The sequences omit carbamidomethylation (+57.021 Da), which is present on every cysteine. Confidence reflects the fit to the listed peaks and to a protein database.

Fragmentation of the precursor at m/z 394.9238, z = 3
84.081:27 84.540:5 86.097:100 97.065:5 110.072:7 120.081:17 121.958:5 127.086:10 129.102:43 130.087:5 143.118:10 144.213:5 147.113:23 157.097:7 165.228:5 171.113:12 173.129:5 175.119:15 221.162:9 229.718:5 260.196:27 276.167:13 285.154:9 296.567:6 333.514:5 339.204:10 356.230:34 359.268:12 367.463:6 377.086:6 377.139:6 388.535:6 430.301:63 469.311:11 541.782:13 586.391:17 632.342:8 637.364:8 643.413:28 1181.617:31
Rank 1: LAK(+43.01)LAGGVAVIK
Match probability: 0.50
Close rivals: (+43.01)-LAKLAGGVAVIK (prob. 0.40)
The peaks do not settle the modification site.
Protein's organism: Pseudomonas aeruginosa
Measured neutral mass: 1181.750 Da
Peak annotations for the leading candidate: 84.081 = imm K-NH3 | 86.097 = imm L/I | 129.102 = y1-H2O+ | 130.087 = y1-NH3+ | 143.118 = int VA-CO | 147.113 = y1+ | 157.097 = int GV | 171.113 = int VA | 260.196 = y2+ | 285.154 = int AGGV | 339.204 = b3-NH3+ | 356.230 = b3+ | 359.268 = y3+ | 430.301 = y4+ | 469.311 = b4+ | 586.391 = y6+ | 637.364 = b7-NH3+ | 643.413 = y7+

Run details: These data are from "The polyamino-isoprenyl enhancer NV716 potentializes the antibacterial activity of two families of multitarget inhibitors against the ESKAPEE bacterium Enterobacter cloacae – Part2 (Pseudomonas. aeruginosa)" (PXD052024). The sample under study is from Pseudomonas aeruginosa BWHPSA046. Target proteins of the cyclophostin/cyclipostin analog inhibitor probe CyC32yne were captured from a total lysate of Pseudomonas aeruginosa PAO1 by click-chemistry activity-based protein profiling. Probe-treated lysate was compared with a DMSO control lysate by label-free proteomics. Recorded for this sample: strain: PAO1; material: total cell lysate; extract: streptavidin enrichment of desthiobiotin-clicked proteins. Protease: trypsin. Measurements were performed with Q Exactive Plus as the instrument. Processing: isotope clusters collapsed and converted to charge 1; other peaks left as measured.